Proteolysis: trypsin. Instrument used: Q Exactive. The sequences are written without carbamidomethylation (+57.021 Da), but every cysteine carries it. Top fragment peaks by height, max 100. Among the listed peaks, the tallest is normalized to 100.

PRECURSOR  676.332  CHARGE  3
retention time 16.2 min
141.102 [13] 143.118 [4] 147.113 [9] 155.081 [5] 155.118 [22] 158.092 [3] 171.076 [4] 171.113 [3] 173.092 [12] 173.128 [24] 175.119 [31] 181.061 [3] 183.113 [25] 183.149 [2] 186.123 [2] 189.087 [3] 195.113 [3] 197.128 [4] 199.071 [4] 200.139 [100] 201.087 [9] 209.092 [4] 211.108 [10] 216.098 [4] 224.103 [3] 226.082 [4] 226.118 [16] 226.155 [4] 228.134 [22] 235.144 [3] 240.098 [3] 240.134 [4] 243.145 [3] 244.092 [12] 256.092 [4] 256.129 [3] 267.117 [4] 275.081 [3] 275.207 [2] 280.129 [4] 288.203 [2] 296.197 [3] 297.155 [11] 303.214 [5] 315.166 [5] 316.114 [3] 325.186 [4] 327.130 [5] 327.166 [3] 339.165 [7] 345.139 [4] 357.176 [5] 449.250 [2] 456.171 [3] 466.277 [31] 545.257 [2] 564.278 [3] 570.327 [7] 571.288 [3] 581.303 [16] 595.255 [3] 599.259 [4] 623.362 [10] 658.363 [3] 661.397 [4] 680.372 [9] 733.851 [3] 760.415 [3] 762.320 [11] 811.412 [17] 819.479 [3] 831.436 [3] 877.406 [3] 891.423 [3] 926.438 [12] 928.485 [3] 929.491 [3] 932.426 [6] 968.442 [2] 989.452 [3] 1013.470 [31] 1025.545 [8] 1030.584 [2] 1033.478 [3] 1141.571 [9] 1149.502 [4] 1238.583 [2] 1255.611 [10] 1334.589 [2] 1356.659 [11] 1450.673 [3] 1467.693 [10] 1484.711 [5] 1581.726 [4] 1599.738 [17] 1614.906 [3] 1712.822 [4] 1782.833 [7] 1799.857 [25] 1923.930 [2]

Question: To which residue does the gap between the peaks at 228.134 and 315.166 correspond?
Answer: The residue matching the gap of 87.032 is serine (S), residue mass 87.032.

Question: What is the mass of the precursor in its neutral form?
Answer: In daltons, 2025.974, from (m/z − 1.00728) × 3.

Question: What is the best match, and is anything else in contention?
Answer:
  NISIDQTNKSDMVDYKR (secure)

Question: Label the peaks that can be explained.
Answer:
- 175.119: y1 +R
- 303.214: y2 +K
- 466.277: y3 +Y
- 581.303: y4 +D
- 680.372: y5 +V
- 811.412: y6 +M
- 926.438: y7 +D
- 1013.470: y8 +S
- 1141.571: y9 +K
- 571.288: y9^2+
- 1255.611: y10 +N
- 1356.659: y11 +T
- 1484.711: y12 +Q
- 1599.738: y13 +D
- 1712.822: y14 +I
- 1799.857: y15 +S
- 228.134: b2 +NI
- 315.166: b3 +S
- 158.092: y1-NH3
- 449.250: y3-NH3
- 564.278: y4-NH3
- 1238.583: y10-NH3
- 1467.693: y12-NH3
- 733.851: y12-H2O^2+
- 1581.726: y13-H2O
- 1782.833: y15-NH3
- 891.423: y15-H2O^2+
- 211.108: b2-NH3
- 297.155: b3-H2O
- 200.139: a2
- 216.098: internal TN
- 243.145: internal NK
- 244.092: internal DQ
- 327.130: internal DQT-H2O
- 345.139: internal DQT
- 357.176: internal IDQ

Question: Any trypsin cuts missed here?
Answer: Missed sites: 2, after K9 and K16.